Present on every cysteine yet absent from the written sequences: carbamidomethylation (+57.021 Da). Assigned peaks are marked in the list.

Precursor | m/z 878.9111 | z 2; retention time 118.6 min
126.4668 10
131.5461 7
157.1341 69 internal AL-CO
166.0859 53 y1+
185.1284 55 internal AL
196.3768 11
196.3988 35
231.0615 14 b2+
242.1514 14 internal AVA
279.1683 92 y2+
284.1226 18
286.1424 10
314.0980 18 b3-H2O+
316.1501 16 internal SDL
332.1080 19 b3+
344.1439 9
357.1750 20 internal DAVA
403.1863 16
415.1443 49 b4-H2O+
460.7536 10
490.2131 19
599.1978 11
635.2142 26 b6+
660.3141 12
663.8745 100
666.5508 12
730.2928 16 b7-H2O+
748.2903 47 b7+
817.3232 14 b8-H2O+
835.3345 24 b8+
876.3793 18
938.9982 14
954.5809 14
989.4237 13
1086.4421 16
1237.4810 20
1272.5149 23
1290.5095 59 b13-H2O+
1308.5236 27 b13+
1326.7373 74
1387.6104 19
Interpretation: DDTTSDLSSSLDAVALF (0.99)
Mods: none
Share of listed intensity explained: 56%
Backbone bonds with an ion: 8 of 16
Protein match: Proteasome inhibitor PI31 subunit (SMACR_12851, A0A8S8ZTG3)
Position in protein: 24-40
Organism: Sordaria macrospora
Measured neutral mass: 1755.808 Da

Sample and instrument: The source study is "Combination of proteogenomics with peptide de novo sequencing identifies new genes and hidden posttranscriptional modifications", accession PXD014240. The sample was sourced from Sordaria macrospora. The peptides result from digestion with trypsin.